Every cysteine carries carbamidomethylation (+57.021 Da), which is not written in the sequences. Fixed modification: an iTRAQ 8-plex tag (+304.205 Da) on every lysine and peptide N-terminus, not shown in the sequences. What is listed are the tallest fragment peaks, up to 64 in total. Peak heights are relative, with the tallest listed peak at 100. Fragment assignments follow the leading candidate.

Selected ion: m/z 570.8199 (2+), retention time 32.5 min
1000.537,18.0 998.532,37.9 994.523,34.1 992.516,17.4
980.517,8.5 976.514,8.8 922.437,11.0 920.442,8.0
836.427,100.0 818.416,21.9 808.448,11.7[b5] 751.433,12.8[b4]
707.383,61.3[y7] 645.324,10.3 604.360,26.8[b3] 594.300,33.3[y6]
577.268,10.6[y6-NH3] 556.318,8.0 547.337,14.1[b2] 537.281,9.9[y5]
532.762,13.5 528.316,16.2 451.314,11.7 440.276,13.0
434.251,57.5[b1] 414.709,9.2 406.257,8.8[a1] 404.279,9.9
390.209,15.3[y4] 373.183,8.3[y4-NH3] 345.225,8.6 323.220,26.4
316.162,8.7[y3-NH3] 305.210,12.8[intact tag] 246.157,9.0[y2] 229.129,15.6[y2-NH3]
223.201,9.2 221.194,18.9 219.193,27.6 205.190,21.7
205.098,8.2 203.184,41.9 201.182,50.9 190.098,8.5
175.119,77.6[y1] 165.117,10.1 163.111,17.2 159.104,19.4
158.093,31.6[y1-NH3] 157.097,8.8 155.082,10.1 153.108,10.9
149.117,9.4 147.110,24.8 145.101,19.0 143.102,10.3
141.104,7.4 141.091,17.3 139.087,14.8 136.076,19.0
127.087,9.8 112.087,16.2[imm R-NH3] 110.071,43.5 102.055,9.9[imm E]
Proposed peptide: ELGFGSAR (near certain, 99%)
Calculated monoisotopic mass: 1139.6242 Da | Error: +0.9 ppm | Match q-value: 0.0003 | Observed mass: 1139.625 Da

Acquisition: Sample source (organism): Capra hircus. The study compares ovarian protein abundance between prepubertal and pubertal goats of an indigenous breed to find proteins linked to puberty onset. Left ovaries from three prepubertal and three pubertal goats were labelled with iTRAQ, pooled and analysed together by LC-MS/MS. The digest was prepared with trypsin. These spectra were measured on Q Exactive HF.